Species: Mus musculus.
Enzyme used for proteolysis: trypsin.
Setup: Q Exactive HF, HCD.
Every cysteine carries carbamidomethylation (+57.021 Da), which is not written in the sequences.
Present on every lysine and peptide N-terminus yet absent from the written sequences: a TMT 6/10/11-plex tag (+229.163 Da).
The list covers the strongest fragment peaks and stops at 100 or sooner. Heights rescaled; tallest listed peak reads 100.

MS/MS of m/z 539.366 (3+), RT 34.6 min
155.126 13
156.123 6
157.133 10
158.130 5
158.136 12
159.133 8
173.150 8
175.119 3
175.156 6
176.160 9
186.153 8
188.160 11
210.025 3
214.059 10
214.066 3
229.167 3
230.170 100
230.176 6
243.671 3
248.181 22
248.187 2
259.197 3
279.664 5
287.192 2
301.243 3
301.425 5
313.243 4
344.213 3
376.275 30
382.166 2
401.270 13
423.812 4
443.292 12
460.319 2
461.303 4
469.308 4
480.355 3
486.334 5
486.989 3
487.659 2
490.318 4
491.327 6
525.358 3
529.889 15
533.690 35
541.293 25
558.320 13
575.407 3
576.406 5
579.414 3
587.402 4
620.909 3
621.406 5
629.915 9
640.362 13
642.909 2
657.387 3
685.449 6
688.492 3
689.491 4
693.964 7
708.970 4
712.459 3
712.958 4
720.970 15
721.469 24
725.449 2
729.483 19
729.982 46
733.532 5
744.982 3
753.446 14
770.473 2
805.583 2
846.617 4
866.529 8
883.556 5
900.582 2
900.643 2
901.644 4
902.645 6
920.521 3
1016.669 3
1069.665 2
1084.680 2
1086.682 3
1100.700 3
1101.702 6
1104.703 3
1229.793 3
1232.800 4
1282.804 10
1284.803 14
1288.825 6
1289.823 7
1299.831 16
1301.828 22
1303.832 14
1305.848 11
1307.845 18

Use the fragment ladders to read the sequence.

The neutral mass calculated from the precursor m/z 539.366 and charge 3+ is 1615.076 Da.

y ladder from the C-terminus, baseline water + proton = 19.018:
y1 376.275: +357.257 = K(+229.16)
y2 733.532: +357.257 = K(+229.16)
y3 846.617: +113.085 = L/I
Beyond the last y ion, up to the whole peptide (MH+): 769.47 = unidentified residues

The b series is read from the N-terminus and starts from a proton (1.007):
b1 287.192: +286.185 = G with the terminal +229.16
b2 443.292: +156.100 = R
b3 558.320: +115.028 = D
b4 657.387: +99.067 = V
b5 770.473: +113.086 = L/I
b6 883.556: +113.083 = L/I
What is left from the last b ion to MH+ less water: 714.52 = maybe K(+229.16) + K(+229.16)

Matched peptide: GRDVILKK. Calculated mass: 1615.075 Da. The masses do not tell L from I, so that choice is not read from the ladders.

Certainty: very strong
Ions assigned: {"230.170": "cleaved tag", "259.197": "a1", "279.664": "b3(2+)", "287.192": "b1", "376.275": "y1", "423.812": "y3(2+)", "443.292": "b2", "480.355": "y4(2+)", "529.889": "y5(2+)", "533.690": "precursor-17(3+)", "541.293": "b3-17", "558.320": "b3", "587.402": "y6(2+)", "620.909": "b7(2+)", "621.406": "b7(2+) M+1", "640.362": "b4-17", "657.387": "b4", "733.532": "y2", "753.446": "b5-17", "770.473": "b5", "846.617": "y3", "866.529": "b6-17", "883.556": "b6"}